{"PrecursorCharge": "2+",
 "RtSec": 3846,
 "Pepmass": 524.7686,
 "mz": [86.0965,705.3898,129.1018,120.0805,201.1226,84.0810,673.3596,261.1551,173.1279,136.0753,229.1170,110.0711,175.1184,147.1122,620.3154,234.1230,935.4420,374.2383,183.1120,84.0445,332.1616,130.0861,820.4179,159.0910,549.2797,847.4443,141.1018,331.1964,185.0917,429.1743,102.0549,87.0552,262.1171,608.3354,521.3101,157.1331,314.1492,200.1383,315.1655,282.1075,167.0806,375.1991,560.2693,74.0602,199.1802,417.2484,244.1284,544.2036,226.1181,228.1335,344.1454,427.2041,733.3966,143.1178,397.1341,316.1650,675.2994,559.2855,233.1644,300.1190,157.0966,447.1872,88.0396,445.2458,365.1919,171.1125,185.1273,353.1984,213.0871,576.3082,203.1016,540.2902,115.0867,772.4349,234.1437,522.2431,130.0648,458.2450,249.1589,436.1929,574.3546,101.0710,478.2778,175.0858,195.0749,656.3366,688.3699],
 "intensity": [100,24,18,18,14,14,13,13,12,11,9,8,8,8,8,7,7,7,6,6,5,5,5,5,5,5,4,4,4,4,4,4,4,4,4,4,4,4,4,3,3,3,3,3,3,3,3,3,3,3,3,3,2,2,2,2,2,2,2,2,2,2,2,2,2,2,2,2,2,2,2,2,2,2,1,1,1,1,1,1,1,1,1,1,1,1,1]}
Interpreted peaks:
y1+ +K 147.1122
y2+ +N 261.1551
y3+ +I 374.2383
y4+ +F 521.3101
y5+ +S 608.3354
y6+ +P 705.3898
y6++ 353.1984
y7+ +D 820.4179
y8+ +D 935.4420
b2+ +ID 229.1170
b3+ +D 344.1454
b6+ +PSF 675.2994
y1-H2O+ 129.1018
y1-NH3+ 130.0861
y2-NH3+ 244.1284
y6-NH3+ 688.3699
a2+ 201.1226
PS-CO internal 157.0966
PS-H2O internal 167.0806
PS internal 185.0917
IN-CO internal 200.1383
DP internal 213.0871
IN internal 228.1335
DPS-H2O internal 282.1075
DPS internal 300.1190
PSF-H2O internal 314.1492
PSF internal 332.1616
FIN internal 375.1991
PSFI internal 445.2458
DPSF internal 447.1872
PSFIN internal 559.2855
imm(K-NH3) 84.0810
imm(L/I) 86.0965
imm(N) 87.0552
imm(D) 88.0396
imm(F) 120.0805
Likeliest peptide: IDDPSFINK
Confidence in the match: near certain, 99%
Intensity explained: 63%; Backbone bonds with an ion: 8 of 8; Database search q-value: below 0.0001; Taxon: Mytilus edulis; Order not fixed by the main ion series: none

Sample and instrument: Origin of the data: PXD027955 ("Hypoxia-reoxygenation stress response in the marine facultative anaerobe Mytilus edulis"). Sample from Mytilus edulis. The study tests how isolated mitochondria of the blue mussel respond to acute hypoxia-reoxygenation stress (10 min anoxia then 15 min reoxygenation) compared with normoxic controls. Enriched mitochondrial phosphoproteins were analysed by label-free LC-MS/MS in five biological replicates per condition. Recorded for this sample: material: digestive gland mitochondria; extract: phosphoprotein enrichment; treatment: normoxic control. Proteins were subjected to digestion with trypsin. Spectrometer: Q Exactive.